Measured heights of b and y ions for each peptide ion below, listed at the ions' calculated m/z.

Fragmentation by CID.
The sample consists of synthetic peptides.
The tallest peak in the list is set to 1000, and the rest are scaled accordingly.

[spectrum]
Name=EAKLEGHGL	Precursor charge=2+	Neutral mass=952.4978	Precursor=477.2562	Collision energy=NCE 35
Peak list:
377.216,286 (y7(2+));
383.204,428 (y4);
411.709,1000 (b8(2+));
412.735,571 (y8(2+));
442.266,286 (b4);
512.246,286 (y5);
625.330,286 (y6)

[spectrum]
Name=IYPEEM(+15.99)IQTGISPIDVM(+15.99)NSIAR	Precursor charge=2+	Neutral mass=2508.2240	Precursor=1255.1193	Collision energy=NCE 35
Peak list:
503.250,51 (b4);
560.315,51 (y5);
707.350,77 (y6);
745.388,51 (y14(2+));
779.328,51 (b6);
806.419,128 (y7);
892.412,103 (b7);
921.446,282 (y8);
939.477,26 (y17(2+));
1020.471,128 (b8);
1034.530,26 (y9);
1068.519,128 (y19(2+));
1121.518,128 (b9);
1131.583,667 (y10);
1178.540,77 (b10);
1198.577,77 (y21(2+));
1218.615,1000 (y11);
1291.624,256 (b11);
1331.699,77 (y12);
1378.656,154 (b12);
1388.720,308 (y13);
1489.768,231 (y14);
1588.793,51 (b14);
1617.827,77 (y15);
1730.911,51 (y16)

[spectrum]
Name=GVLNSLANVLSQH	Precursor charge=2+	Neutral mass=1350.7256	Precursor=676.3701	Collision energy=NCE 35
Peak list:
270.181,30 (b3);
284.135,40 (y2);
349.185,10 (y6(2+));
371.167,1000 (y3);
384.224,30 (b4);
471.256,70 (b5);
484.251,410 (y4);
484.762,80 (y9(2+));
541.783,60 (y10(2+));
583.320,110 (y5);
584.340,180 (b6);
598.325,200 (y11(2+));
647.859,80 (y12(2+));
655.377,150 (b7);
697.363,460 (y6);
768.400,700 (y7);
769.420,240 (b8);
868.489,210 (b9);
881.484,200 (y8);
968.516,160 (y9);
981.573,960 (b10);
1068.605,40 (b11);
1082.559,150 (y10);
1195.643,30 (y11);
1196.663,50 (b12)

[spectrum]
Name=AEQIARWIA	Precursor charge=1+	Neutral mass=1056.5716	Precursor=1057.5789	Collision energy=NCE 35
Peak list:
329.146,70 (b3);
442.230,90 (b4);
513.267,80 (b5);
545.319,50 (y4);
616.357,50 (y5);
669.368,530 (b6);
729.441,60 (y6);
855.447,280 (b7);
857.499,1000 (y7);
968.531,660 (b8);
986.542,440 (y8)

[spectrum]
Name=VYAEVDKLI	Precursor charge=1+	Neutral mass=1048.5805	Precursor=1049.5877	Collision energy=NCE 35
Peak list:
373.281,20 (y3);
463.219,50 (b4);
488.308,30 (y4);
562.287,70 (b5);
587.376,20 (y5);
677.314,90 (b6);
716.419,20 (y6);
787.456,40 (y7);
805.409,200 (b7);
918.493,1000 (b8)

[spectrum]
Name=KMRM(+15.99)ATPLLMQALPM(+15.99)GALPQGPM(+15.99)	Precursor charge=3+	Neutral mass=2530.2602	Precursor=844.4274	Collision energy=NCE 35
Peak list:
263.106,60 (y2);
320.127,60 (y3);
473.254,40 (b8(2+));
529.796,60 (b9(2+));
545.239,250 (y5);
595.316,100 (b10(2+));
634.316,20 (b5);
658.323,70 (y6);
659.346,90 (b11(2+));
694.864,80 (b12(2+));
729.360,40 (y7);
735.364,60 (b6);
751.406,600 (b13(2+));
786.381,50 (y8);
799.933,30 (b14(2+));
832.417,20 (b7);
873.450,20 (b15(2+));
901.961,20 (b16(2+));
933.417,10 (y9);
937.480,120 (b17(2+));
945.501,10 (b8);
994.022,1000 (b18(2+));
1030.470,280 (y10);
1042.548,30 (b19(2+));
1058.585,10 (b9);
1106.577,570 (b20(2+));
1135.088,400 (b21(2+));
1136.570,130 (y21(2+));
1143.554,70 (y11);
1183.614,100 (b22(2+));
1214.591,30 (y12);
1342.649,40 (y13);
1473.690,20 (y14)

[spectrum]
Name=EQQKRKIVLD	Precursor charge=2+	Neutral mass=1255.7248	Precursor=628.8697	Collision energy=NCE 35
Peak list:
247.129,30 (y2);
258.108,10 (b2);
346.197,10 (y3);
456.275,50 (b7(2+));
500.319,30 (y8(2+));
505.809,400 (b8(2+));
514.262,10 (b4);
562.351,1000 (b9(2+));
564.348,100 (y9(2+));
587.376,60 (y5);
670.363,30 (b5);
743.477,60 (y6);
798.458,40 (b6);
871.572,40 (y7);
911.542,90 (b7);
999.631,30 (y8);
1010.611,30 (b8)

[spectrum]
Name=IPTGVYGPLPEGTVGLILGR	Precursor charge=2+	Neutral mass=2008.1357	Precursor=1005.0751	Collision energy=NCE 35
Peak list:
345.224,60 (y3);
458.309,100 (y4);
468.282,110 (b5);
507.801,20 (y10(2+));
556.327,60 (y11(2+));
571.393,30 (y5);
628.414,160 (y6);
631.345,170 (b6);
661.396,20 (y13(2+));
688.366,150 (b7);
689.906,40 (y14(2+));
727.482,50 (y7);
771.438,150 (y15(2+));
785.419,50 (b8);
828.530,30 (y8);
885.552,150 (y9);
898.503,230 (b9);
900.007,160 (y18(2+));
948.533,330 (y19(2+));
1014.594,10 (y10);
1111.647,1000 (y11);
1124.599,80 (b11);
1181.620,60 (b12);
1224.731,40 (y12);
1321.784,500 (y13);
1378.805,790 (y14);
1381.736,40 (b14);
1438.758,10 (b15);
1541.869,560 (y15);
1551.842,40 (b16);
1640.937,20 (y16);
1664.926,60 (b17);
1697.958,20 (y17);
1778.010,20 (b18);
1835.031,10 (b19)